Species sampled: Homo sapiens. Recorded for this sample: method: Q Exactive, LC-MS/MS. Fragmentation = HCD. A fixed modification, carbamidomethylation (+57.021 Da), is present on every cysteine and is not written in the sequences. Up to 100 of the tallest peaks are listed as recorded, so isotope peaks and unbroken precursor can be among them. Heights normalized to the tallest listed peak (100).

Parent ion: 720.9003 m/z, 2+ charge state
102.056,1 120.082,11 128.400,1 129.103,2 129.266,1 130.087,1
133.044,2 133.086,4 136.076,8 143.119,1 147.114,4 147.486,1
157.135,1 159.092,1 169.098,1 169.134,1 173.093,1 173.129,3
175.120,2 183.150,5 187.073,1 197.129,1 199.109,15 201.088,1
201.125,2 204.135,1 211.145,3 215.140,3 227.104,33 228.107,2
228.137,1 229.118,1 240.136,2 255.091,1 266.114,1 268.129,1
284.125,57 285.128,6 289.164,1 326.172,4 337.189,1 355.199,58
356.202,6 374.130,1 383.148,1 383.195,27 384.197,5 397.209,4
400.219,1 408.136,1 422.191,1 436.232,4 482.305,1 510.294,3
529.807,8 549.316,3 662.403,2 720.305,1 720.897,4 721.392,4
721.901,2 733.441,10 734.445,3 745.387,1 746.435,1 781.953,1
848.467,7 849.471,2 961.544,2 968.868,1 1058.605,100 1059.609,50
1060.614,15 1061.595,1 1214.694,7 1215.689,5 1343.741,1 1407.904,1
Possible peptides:
#1 PEGVPIDAIIFGGR (almost certain, 99%)
Mass error: +6.1 ppm
Matched intensity: 89%
Measured neutral mass: 1439.786 Da
Order not fixed by the main ion series: none
Peaks accounted for: 102.056 [immonium E], 120.082 [immonium F], 169.134 [int(VP-CO)], 175.120 [y1], 183.150 [int(PI-CO)], 187.073 [int(EG)], 197.129 [int(VP)], 199.109 [a2], 201.125 [int(ID-CO)], 211.145 [int(PI)], 227.104 [b2], 228.107 [b2 13C], 229.118 [int(ID)], 266.114 [b3-H2O], 284.125 [b3], 285.128 [b3 13C], 289.164 [y3], 326.172 [int(PID)], 355.199 [a4], 356.202 [a4 13C], 383.195 [b4], 384.197 [b4 13C], 397.209 [int(PIDA)], 436.232 [y4], 510.294 [int(PIDAI)], 529.807 [y10^2+], 549.316 [y5], 662.403 [y6], 720.897 [precursor^2+], 721.392 [precursor^2+ 13C], 733.441 [y7], 734.445 [y7 13C], 848.467 [y8], 849.471 [y8 13C], 961.544 [y9], 1058.605 [y10], 1059.609 [y10 13C], 1060.614 [y10 13C2], 1214.694 [y12], 1215.689 [y12 13C], 1343.741 [y13]